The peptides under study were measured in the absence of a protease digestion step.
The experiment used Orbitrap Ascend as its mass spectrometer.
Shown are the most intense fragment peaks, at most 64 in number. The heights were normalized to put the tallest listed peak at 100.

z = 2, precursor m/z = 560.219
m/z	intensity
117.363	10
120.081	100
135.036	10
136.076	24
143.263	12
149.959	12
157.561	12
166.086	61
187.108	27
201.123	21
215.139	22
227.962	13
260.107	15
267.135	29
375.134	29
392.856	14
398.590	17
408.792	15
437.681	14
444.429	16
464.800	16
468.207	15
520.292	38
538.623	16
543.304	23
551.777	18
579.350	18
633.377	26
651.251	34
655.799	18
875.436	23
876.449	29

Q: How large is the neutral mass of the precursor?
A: By the relation M = (m/z − 1.00728) × 2, M is 1118.423 Da.

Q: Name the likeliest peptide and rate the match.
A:
1. MQDFESDTF (prob. 0.99)

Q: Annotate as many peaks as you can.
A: [(166.086, "y1"), (267.135, "y2"), (260.107, "b2"), (375.134, "b3"), (651.251, "b5"), (120.081, "F immonium")]